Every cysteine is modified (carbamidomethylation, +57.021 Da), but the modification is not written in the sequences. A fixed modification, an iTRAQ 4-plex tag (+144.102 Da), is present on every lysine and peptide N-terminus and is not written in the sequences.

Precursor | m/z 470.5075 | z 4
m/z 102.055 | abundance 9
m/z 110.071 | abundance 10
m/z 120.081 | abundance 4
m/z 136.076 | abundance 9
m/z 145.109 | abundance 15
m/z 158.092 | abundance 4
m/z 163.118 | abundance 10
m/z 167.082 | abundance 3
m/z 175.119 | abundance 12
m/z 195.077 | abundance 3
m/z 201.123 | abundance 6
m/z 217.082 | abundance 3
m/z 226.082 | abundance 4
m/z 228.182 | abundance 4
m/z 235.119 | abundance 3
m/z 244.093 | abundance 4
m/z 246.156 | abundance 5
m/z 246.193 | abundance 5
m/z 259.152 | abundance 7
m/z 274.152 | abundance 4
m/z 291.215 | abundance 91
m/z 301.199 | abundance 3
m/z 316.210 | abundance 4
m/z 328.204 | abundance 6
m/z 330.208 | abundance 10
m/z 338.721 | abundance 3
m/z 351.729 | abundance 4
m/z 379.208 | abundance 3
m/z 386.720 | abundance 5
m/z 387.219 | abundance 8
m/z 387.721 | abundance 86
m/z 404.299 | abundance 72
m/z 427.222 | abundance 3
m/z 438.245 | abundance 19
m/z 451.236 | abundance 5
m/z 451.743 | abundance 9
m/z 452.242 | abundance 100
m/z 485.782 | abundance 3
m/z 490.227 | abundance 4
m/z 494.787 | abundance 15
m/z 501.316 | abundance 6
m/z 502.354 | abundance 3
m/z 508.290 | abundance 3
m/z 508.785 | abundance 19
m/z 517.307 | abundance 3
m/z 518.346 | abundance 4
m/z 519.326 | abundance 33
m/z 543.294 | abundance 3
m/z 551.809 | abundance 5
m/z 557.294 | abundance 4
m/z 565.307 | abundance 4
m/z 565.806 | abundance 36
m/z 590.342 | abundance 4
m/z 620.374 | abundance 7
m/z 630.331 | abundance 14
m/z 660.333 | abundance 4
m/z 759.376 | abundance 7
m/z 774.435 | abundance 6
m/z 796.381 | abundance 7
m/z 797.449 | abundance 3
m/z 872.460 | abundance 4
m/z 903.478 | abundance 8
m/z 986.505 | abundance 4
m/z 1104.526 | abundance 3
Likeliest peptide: NQKDEINETDLK (99%)
Theoretical neutral mass: 1878.0060 Da | Precursor error: -2.7 ppm | Intensity explained: 70% | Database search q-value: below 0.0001 | Taxon: Mus musculus | Neutral mass: 1878.001 Da | Stretches of unproven order: Q2-K3
Assignments: 291.215 [y(1)] | 404.299 [y(2)] | 519.326 [y(3)] | 620.374 [y(4)] | 259.152 [b(1)] | 330.208 [b(3)^2+] | 774.435 [b(4)] | 387.721 [b(4)^2+] | 903.478 [b(5)] | 452.242 [b(5)^2+] | 508.785 [b(6)^2+] | 565.806 [b(7)^2+] | 630.331 [b(8)^2+] | 501.316 [y(3)-H2O] | 379.208 [b(4)-NH3^2+] | 557.294 [b(7)-NH3^2+] | 217.082 [int. TD] | 226.082 [int. NE-H2O] | 244.093 [int. NE] | 102.055 [immonium E] | 145.109 [intact tag]

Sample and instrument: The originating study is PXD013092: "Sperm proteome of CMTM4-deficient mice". Species of origin: Mus musculus. Sample conditions: material: sperm; itraq mix: Cmtm4 knockout and wild type. Protease used: trypsin. The mass spectrometer used for acquisition was Q Exactive.